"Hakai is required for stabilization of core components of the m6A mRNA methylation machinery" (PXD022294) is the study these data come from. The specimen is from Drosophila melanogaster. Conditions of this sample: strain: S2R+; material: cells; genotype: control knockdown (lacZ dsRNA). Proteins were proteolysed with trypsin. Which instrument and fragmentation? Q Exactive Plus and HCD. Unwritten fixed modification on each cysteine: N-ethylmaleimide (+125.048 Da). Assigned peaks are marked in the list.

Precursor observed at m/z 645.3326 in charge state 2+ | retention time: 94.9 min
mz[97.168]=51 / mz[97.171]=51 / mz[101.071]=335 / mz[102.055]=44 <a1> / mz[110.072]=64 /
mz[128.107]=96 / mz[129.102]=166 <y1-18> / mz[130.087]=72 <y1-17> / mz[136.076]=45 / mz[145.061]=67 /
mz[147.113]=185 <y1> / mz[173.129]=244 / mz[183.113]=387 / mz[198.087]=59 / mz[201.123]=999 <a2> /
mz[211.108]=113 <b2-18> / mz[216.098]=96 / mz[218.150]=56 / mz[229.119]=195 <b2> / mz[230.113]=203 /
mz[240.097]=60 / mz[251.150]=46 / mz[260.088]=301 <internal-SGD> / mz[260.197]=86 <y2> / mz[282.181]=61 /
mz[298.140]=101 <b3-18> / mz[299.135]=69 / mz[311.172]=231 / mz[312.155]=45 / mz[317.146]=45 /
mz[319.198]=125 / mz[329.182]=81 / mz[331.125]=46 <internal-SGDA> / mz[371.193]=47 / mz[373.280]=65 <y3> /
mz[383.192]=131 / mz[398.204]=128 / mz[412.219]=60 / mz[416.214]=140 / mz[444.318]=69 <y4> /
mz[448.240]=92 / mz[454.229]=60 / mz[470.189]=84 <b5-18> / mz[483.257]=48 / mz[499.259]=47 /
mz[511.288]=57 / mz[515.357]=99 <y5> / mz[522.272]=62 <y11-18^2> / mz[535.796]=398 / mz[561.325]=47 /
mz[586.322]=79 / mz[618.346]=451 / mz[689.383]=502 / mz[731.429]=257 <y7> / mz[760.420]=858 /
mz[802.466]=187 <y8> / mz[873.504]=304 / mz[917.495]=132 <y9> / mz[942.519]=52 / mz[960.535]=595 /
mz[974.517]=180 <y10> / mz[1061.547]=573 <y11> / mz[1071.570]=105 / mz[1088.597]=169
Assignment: EVSGDASEAALLK
Posterior probability: 99%
Monoisotopic mass: 1288.6511 Da
Error: -0.3 ppm
Backbone bonds with an ion: 10 of 12
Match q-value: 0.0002
Measured neutral mass: 1288.651 Da
Residues whose order the peaks leave open: E1-V2, S7-E8
Probably co-isolated: VTQSLAAGLETAK/2 at m/z 644.86, with y2 218.150, y3 319.198, b3 329.182, b4 416.214, y4 448.240, y5 561.325, y6 618.346, y7 689.383, y8 760.420, y9 873.504, y10 960.535, b11 1071.570, y11 1088.597